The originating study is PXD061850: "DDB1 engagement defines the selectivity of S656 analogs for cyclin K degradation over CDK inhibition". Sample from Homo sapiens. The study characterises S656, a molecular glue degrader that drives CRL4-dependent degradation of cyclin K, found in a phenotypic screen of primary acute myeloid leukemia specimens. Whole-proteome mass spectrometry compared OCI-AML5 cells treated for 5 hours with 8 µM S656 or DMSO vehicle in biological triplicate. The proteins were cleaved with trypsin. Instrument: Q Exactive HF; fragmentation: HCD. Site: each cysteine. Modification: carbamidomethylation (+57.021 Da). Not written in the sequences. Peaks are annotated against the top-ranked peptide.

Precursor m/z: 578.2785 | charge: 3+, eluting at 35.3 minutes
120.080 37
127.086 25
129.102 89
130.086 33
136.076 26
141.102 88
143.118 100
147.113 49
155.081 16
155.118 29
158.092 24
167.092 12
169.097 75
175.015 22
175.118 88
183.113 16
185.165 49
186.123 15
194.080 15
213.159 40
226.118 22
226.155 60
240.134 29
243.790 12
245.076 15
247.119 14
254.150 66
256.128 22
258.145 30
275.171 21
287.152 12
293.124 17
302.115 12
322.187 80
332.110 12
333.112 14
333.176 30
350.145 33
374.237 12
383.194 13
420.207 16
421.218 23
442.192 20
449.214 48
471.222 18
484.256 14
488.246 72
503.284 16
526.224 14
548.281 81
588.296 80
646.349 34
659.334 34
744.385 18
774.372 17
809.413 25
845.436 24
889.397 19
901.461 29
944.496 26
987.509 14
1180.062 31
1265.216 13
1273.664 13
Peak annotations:
175.118 y1
548.281 b5
488.246 y4
449.214 b4
350.145 b3
158.092 y1-17
421.218 a4
889.397 y8
471.222 y4-17
293.124 b2
774.372 y7
526.224 internal-PQADN
Peptide: (+26.02)-EHGVVPQADNATPSER
Match probability: 90%
Precursor mass error: -2.3 ppm
Matched intensity: 22%
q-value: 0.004
From protein: DnaJ homolog subfamily C member 2 (DNAJC2, Q99543)
Taxon: Homo sapiens
Measured neutral mass: 1731.814 Da